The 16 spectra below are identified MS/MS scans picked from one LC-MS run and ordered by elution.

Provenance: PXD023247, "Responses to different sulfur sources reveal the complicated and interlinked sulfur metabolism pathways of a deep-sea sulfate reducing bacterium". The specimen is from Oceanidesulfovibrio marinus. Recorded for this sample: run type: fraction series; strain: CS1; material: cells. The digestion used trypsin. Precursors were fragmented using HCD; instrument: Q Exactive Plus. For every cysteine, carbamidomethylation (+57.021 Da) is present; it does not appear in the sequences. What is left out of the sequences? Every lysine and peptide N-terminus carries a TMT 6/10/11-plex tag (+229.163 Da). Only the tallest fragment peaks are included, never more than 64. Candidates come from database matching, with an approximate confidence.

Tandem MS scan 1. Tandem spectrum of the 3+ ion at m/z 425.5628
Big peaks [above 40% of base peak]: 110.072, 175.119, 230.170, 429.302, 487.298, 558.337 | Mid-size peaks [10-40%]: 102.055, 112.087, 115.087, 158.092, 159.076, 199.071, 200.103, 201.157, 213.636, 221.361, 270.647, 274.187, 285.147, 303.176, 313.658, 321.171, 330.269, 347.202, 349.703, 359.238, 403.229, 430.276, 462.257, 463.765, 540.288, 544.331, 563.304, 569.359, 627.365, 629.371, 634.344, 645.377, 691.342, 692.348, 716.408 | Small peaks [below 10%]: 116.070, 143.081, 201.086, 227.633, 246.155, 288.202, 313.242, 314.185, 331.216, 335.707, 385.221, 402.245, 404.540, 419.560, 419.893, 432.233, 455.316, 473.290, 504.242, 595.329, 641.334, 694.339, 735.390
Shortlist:
- TMTATHEVR (confident)
Peak labels:
175.119 → y1
274.187 → y2
403.229 → y3
540.288 → y4
270.647 → y4²⁺
641.334 → y5
321.171 → y5²⁺
331.216 → b1
462.257 → b2
563.304 → b3
634.344 → b4
735.390 → b5
158.092 → y1-NH3
385.221 → y3-H2O
419.560 → precursor-H2O³⁺
102.055 → Imm-E
110.072 → Imm-H
112.087 → Imm-R-NH3
230.170 → intact tag
419.893 → precursor-H2O³⁺ iso1

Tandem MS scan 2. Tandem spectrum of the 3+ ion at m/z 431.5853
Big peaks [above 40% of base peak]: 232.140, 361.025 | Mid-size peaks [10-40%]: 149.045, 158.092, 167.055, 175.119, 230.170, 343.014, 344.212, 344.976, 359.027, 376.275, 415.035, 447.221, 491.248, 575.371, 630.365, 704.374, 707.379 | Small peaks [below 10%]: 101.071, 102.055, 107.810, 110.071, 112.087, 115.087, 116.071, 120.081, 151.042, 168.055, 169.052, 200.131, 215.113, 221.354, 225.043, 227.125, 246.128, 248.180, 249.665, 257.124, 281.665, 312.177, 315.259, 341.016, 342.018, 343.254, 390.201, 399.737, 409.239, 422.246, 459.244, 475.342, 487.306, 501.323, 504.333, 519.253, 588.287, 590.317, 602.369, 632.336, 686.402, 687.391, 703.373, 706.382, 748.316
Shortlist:
- NM[+15.9949]VQAQK (probable)
Peak labels:
376.275 → y1
504.333 → y2
575.371 → y3
344.212 → b1
491.248 → b2
590.317 → b3
487.306 → y2-NH3
686.402 → y4-NH3
101.071 → Imm-Q
230.170 → intact tag

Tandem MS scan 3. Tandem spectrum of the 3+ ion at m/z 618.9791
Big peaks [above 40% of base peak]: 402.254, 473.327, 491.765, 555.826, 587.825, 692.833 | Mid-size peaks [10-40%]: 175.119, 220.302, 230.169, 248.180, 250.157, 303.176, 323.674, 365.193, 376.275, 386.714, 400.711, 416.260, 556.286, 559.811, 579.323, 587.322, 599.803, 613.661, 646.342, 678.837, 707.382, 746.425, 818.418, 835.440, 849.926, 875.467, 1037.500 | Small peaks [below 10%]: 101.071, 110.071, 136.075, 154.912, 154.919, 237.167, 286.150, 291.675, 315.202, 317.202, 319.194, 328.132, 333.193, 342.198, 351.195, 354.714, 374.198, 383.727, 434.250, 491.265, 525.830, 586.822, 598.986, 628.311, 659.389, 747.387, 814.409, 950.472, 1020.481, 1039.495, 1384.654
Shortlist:
- TAPM[+15.9949]TASDQQYIQR (confident)
Peak labels:
175.119 → y1
303.176 → y2
416.260 → y3
579.323 → y4
707.382 → y5
835.440 → y6
950.472 → y7
1037.500 → y8
402.254 → b2
646.342 → b4
747.387 → b5
818.418 → b6
1020.481 → b8
286.150 → y2-NH3
101.071 → Imm-Q
136.075 → Imm-Y
230.169 → intact tag

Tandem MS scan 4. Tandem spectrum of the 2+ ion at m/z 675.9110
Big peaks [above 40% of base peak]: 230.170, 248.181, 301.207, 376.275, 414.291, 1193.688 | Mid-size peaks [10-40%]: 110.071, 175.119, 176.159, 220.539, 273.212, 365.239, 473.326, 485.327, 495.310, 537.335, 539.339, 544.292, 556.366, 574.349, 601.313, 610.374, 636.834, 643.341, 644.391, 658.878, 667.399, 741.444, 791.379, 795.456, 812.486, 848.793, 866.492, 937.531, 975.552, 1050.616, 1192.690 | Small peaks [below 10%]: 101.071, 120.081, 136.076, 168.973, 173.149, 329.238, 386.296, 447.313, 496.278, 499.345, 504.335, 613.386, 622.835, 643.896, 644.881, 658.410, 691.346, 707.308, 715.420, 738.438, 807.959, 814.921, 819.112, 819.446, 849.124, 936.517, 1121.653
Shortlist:
- AIAAGQAYK (confident)
Peak labels:
376.275 → y1
539.339 → y2
610.374 → y3
738.438 → y4
795.456 → y5
866.492 → y6
937.531 → y7
1050.616 → y8
301.207 → b1
414.291 → b2
485.327 → b3
556.366 → b4
613.386 → b5
741.444 → b6
812.486 → b7
975.552 → b8
273.212 → a1
386.296 → a2
667.399 → precursor-NH3²⁺
101.071 → Imm-Q
136.076 → Imm-Y
230.170 → intact tag

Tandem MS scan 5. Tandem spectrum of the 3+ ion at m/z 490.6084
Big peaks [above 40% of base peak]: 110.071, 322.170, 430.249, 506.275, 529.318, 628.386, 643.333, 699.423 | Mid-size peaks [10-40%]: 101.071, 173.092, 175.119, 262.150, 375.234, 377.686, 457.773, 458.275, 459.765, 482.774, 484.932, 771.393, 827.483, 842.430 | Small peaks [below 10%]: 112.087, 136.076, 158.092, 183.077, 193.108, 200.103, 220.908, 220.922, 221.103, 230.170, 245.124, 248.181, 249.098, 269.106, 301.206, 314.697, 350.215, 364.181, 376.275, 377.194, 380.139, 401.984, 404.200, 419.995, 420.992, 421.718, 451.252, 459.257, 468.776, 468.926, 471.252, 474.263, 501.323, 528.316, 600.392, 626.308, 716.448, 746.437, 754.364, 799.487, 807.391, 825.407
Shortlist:
- AEVVAQHMISR (confident)
Peak labels:
175.119 → y1
262.150 → y2
375.234 → y3
506.275 → y4
643.333 → y5
322.170 → y5²⁺
771.393 → y6
842.430 → y7
421.718 → y7²⁺
471.252 → y8²⁺
301.206 → b1
430.249 → b2
529.318 → b3
628.386 → b4
699.423 → b5
827.483 → b6
482.774 → b7²⁺
158.092 → y1-NH3
245.124 → y2-NH3
626.308 → y5-NH3
754.364 → y6-NH3
377.194 → y6-H2O²⁺
377.686 → y6-NH3²⁺
825.407 → y7-NH3
474.263 → b7-NH3²⁺
501.323 → a3
600.392 → a4
799.487 → a6
484.932 → precursor-NH3³⁺
200.103 → internal-AQ
269.106 → internal-HM
101.071 → Imm-Q
110.071 → Imm-H
112.087 → Imm-R-NH3
230.170 → intact tag

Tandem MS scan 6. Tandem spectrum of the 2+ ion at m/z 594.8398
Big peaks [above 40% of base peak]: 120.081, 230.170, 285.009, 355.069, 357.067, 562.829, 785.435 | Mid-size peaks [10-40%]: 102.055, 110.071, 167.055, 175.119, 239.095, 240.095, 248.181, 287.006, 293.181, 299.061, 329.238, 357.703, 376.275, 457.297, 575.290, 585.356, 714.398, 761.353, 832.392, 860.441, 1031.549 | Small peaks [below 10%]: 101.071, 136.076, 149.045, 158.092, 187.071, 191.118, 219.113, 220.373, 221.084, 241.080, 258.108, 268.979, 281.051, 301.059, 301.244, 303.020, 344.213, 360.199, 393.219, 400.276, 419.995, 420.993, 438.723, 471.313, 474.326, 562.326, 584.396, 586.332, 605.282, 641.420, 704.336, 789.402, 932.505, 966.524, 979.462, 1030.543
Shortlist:
- VAALGMGNAR (probable)
Peak labels:
175.119 → y1
360.199 → y3
605.282 → y6
789.402 → y8
860.441 → y9
329.238 → b1
400.276 → b2
471.313 → b3
584.396 → b4
641.420 → b5
158.092 → y1-NH3
301.244 → a1
586.332 → precursor-NH3²⁺
230.170 → intact tag

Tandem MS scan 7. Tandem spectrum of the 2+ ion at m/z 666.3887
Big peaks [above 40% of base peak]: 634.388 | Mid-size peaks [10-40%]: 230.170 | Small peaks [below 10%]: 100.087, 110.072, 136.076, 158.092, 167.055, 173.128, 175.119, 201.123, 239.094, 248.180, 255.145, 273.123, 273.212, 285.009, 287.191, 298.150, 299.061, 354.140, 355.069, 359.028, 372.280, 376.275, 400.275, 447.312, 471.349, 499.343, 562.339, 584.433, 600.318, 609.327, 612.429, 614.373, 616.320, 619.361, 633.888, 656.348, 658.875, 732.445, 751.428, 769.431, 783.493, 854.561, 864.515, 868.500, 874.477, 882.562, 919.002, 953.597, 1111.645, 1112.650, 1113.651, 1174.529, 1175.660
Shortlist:
- GLVIGGGVAGM[+15.9949]R (probable)
Peak labels:
175.119 → y1
287.191 → b1
400.275 → b2
499.343 → b3
612.429 → b4
783.493 → b7
882.562 → b8
953.597 → b9
158.092 → y1-NH3
656.348 → y8-CH4SO
769.431 → y9-CH4SO
868.500 → y10-CH4SO
372.280 → a2
471.349 → a3
584.433 → a4
854.561 → a8
634.388 → precursor-CH4SO²⁺
230.170 → intact tag

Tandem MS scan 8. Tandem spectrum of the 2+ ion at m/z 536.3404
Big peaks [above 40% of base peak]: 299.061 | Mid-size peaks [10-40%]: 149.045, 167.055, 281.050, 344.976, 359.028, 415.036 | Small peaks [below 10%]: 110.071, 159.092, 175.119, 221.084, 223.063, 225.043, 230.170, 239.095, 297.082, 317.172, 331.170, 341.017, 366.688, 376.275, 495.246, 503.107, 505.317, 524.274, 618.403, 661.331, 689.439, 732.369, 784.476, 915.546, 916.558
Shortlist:
- ELIQALR (probable)
Peak labels:
175.119 → y1
784.476 → b5
230.170 → intact tag
Further peaks fit a co-eluting peptide: YMHAWAIEK/3 at m/z 536.30, with y1 376.275, y2 505.317, b2 524.274, y3 618.403, b3 661.331, y4 689.439, b4 732.369

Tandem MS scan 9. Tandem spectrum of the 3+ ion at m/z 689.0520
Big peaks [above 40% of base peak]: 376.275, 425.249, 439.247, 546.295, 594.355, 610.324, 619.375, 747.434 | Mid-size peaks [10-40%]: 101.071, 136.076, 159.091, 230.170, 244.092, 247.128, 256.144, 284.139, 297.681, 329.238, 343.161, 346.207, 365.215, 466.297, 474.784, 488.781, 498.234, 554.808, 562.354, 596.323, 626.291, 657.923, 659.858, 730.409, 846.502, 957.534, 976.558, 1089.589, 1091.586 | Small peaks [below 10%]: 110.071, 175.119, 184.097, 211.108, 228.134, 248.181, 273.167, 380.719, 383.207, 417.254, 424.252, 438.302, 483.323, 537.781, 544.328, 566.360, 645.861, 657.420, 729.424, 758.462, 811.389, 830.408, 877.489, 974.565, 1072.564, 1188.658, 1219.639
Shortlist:
- VHQPWVDQVQGWK (confident)
Peak labels:
376.275 → y1
562.354 → y2
619.375 → y3
747.434 → y4
846.502 → y5
974.565 → y6
1089.589 → y7
1188.658 → y8
329.238 → b1
466.297 → b2
594.355 → b3
297.681 → b3²⁺
346.207 → b4²⁺
877.489 → b5
439.247 → b5²⁺
976.558 → b6
488.781 → b6²⁺
1091.586 → b7
546.295 → b7²⁺
1219.639 → b8
610.324 → b8²⁺
659.858 → b9²⁺
273.167 → y2-NH3²⁺
729.424 → y4-H2O
730.409 → y4-NH3
957.534 → y6-NH3
1072.564 → y7-NH3
537.781 → b7-NH3²⁺
438.302 → a2
566.360 → a3
228.134 → internal-QV
244.092 → internal-DQ
256.144 → internal-PW-CO
284.139 → internal-PW
343.161 → internal-VDQ
383.207 → internal-PWV
498.234 → internal-PWVD
626.291 → internal-PWVDQ
101.071 → Imm-Q
110.071 → Imm-H
159.091 → Imm-W
230.170 → intact tag

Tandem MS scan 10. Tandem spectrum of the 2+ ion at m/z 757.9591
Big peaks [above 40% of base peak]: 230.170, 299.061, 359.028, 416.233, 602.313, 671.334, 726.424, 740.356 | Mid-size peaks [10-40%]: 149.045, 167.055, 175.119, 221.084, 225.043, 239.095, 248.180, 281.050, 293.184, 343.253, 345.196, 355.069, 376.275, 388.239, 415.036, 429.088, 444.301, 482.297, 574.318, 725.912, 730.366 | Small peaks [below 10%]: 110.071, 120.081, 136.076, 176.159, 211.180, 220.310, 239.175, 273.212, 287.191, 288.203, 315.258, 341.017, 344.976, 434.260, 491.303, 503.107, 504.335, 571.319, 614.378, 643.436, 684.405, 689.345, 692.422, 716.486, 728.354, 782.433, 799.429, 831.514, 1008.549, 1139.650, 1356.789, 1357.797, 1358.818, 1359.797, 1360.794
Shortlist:
- GFHIDLVQK (probable)
Peak labels:
376.275 → y1
504.335 → y2
716.486 → y4
831.514 → y5
287.191 → b1
434.260 → b2
571.319 → b3
684.405 → b4
799.429 → b5
1139.650 → b8
110.071 → Imm-H
120.081 → Imm-F
230.170 → intact tag

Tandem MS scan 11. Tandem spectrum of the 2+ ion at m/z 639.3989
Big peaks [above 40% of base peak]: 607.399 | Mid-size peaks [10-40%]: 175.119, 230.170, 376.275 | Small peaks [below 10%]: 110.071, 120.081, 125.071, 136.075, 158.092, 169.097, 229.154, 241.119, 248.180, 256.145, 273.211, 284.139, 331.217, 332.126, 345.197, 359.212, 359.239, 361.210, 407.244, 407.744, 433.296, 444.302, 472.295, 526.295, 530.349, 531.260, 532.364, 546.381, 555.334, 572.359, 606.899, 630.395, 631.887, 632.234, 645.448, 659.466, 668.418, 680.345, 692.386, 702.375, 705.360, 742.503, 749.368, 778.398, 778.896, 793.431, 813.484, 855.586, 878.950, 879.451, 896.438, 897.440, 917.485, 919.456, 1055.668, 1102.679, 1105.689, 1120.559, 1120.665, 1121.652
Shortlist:
- ELM[+15.9949]LIGK (probable)
Peak labels:
376.275 → y1
433.296 → y2
546.381 → y3
659.466 → y4
359.212 → b1
472.295 → b2
742.503 → y5-CH4SO
855.586 → y6-CH4SO
555.334 → b3-CH4SO
668.418 → b4-CH4SO
331.217 → a1
444.302 → a2
607.399 → precursor-CH4SO²⁺
630.395 → precursor-H2O²⁺
230.170 → intact tag

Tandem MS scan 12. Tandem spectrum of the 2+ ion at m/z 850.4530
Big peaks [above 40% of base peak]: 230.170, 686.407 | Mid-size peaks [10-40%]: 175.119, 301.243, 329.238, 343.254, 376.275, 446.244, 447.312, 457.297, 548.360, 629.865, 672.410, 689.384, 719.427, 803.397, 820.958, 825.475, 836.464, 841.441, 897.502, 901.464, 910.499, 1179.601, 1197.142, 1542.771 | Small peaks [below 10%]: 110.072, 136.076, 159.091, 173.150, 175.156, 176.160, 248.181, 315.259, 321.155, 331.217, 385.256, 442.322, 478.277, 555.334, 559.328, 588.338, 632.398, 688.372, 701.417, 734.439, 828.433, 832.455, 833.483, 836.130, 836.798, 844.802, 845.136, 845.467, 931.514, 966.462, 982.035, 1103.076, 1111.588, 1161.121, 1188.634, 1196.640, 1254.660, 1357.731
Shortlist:
- TDLEDYWTAK (confident)
Peak labels:
376.275 → y1
447.312 → y2
548.360 → y3
734.439 → y4
897.502 → y5
1254.660 → y8
331.217 → b1
446.244 → b2
559.328 → b3
688.372 → b4
803.397 → b5
966.462 → b6
841.441 → precursor-H2O²⁺
136.076 → Imm-Y
159.091 → Imm-W
230.170 → intact tag
Further peaks fit a co-eluting peptide: VQMTPDKLPGDITGTSIYR/3 at m/z 850.81, with y1 175.119, b2 457.297, b3 588.338, b4 689.384, b6 901.464, y8 910.499, y11 1179.601

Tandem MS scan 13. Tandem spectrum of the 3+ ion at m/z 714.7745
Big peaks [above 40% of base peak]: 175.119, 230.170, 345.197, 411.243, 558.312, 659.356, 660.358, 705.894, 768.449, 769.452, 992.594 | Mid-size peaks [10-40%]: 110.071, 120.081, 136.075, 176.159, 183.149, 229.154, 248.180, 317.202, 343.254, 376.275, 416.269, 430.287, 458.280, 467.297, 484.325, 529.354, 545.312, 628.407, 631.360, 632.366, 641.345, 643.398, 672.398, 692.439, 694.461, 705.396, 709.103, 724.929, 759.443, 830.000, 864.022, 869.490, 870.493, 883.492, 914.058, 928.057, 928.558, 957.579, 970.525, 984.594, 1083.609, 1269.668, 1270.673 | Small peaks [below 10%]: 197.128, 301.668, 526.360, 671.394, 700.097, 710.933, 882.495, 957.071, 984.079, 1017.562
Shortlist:
- SVLTEQGFKPIPVLR (confident)
Peak labels:
175.119 → y1
484.325 → y4
694.461 → y6
526.360 → y7²⁺
628.407 → y9²⁺
692.439 → y10²⁺
864.022 → y13²⁺
317.202 → b1
416.269 → b2
529.354 → b3
759.443 → b5
724.929 → b9²⁺
830.000 → b11²⁺
928.057 → b13²⁺
984.594 → b14²⁺
467.297 → y4-NH3
869.490 → b6-H2O
709.103 → precursor-NH3³⁺
120.081 → Imm-F
230.170 → intact tag
928.558 → b13²⁺ iso1

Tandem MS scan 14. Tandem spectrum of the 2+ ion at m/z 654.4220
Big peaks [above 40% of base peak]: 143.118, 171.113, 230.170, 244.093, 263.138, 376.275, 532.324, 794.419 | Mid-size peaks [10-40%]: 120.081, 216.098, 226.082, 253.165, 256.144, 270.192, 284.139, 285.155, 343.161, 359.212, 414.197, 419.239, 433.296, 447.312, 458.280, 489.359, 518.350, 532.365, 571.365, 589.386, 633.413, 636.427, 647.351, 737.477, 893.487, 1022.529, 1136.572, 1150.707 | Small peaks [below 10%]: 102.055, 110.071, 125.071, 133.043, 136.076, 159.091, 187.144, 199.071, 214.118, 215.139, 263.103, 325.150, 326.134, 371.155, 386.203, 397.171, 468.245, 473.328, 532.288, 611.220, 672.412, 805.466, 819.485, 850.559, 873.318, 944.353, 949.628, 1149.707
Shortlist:
- EVITFLK (confident)
Peak labels:
376.275 → y1
489.359 → y2
636.427 → y3
737.477 → y4
850.559 → y5
949.628 → y6
359.212 → b1
458.280 → b2
571.365 → b3
672.412 → b4
819.485 → b5
102.055 → Imm-E
120.081 → Imm-F
230.170 → intact tag

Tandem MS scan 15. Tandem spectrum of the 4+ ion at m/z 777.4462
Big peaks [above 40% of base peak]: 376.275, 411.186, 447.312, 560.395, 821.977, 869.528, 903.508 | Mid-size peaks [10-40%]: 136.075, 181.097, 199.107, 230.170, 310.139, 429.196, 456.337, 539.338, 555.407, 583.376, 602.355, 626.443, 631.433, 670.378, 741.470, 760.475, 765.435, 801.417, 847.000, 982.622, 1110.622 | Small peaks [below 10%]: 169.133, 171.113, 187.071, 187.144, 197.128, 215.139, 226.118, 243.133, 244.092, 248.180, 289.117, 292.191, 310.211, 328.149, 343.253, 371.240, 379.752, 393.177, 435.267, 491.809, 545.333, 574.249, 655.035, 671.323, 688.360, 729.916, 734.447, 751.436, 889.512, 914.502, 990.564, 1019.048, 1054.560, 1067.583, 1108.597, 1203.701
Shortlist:
- IVLVNSPHNPTGAIYPTETLEALAK (confident)
Peak labels:
376.275 → y1
447.312 → y2
560.395 → y3
631.433 → y4
760.475 → y5
343.253 → b1
555.407 → b3
545.333 → b8²⁺
1203.701 → b9
602.355 → b9²⁺
729.916 → b12²⁺
765.435 → b13²⁺
821.977 → b14²⁺
903.508 → b15²⁺
1108.597 → b19-H2O²⁺
171.113 → internal-PT-CO
181.097 → internal-PT-H2O
187.144 → internal-TL-CO
197.128 → internal-TL-H2O
199.107 → internal-PT
215.139 → internal-TL
243.133 → internal-LE
310.139 → internal-PTE-H2O
328.149 → internal-PTE
429.196 → internal-PTET
671.323 → internal-PTETLE
136.075 → Imm-Y
230.170 → intact tag

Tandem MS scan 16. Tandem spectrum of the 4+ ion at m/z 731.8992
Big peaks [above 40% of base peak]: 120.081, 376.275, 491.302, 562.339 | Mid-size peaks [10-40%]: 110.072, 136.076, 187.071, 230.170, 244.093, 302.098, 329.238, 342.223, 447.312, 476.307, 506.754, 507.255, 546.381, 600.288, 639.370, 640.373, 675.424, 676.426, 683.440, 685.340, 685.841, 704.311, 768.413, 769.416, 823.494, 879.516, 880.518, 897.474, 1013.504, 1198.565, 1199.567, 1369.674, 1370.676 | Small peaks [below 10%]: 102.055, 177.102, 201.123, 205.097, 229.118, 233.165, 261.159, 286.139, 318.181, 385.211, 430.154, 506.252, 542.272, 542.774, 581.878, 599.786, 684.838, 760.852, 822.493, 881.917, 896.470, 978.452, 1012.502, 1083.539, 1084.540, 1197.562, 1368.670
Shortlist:
- NFGEWDYHEILEPGILVHVAK (probable)
Peak labels:
376.275 → y1
447.312 → y2
546.381 → y3
683.440 → y4
342.223 → y4²⁺
581.878 → y9²⁺
978.452 → b6
704.311 → b9²⁺
760.852 → b10²⁺
881.917 → b12²⁺
102.055 → Imm-E
110.072 → Imm-H
120.081 → Imm-F
136.076 → Imm-Y
230.170 → intact tag
Further peaks fit a co-eluting peptide: VFYEQDADLGFLADK/3 at m/z 730.39, with b2 476.307, y2 491.302, y3 562.339, b3 639.370, y4 675.424, b4 768.413, y5 822.493, y6 879.516, b5 896.470, b8 1197.562